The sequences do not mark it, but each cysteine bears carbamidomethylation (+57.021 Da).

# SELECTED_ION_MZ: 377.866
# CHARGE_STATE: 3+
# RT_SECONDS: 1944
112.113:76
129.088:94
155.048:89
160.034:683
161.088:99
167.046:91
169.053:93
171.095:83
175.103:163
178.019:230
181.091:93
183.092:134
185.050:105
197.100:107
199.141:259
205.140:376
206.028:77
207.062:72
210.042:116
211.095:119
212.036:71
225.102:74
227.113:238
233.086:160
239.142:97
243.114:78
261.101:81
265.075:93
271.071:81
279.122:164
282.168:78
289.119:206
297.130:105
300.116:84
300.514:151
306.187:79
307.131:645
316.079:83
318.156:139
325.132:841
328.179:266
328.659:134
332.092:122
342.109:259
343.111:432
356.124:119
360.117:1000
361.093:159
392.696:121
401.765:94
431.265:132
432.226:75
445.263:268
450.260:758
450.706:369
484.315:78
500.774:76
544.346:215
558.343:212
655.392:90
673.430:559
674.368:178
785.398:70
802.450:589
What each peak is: 431.265 (y3), 450.260 (y7++), 500.774 (y8++), 544.346 (y4), 655.392 (y5-H2O), 785.398 (y6-NH3), 802.450 (y6)
Match: MTPEELQKR [90%]
Calculated mass: 1130.5754 Da | Backbone bonds with an ion: 5 of 8 | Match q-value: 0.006 | Residues the ladder does not order: Q7-R9

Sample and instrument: Sample species: Homo sapiens. Digestion of the proteins employed trypsin. Acquisition: HCD on Orbitrap Fusion Lumos.